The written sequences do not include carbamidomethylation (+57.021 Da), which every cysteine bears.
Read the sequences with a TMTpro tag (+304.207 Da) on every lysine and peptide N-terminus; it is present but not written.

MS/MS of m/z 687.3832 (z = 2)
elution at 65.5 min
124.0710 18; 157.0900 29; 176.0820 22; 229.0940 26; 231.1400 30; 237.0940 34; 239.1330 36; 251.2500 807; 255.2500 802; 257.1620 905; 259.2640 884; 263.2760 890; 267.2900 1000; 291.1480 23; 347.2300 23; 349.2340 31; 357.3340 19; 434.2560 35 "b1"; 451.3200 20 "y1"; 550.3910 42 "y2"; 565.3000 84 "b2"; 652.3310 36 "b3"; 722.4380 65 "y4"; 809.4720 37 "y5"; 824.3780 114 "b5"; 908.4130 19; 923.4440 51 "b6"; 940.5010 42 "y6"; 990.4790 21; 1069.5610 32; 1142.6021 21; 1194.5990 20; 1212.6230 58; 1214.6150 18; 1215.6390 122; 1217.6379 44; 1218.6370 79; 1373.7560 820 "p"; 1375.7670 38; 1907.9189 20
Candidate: EMSGDVK (0.90)
Chemical formula: C46[13C]14H102N10[15N]4O19S
Calculated monoisotopic mass: 1372.7517 Da
Stretches of unproven order: G4-D5

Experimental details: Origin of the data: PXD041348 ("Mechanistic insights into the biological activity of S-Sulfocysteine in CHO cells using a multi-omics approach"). Species: Cricetulus griseus. Sample conditions: run type: fraction series; strain: CHO-K1 GS; material: cells; extract: tryptic peptides, high pH reversed-phase fraction; fraction: fraction 1. For digestion, trypsin was used. Source instrument: timsTOF Pro.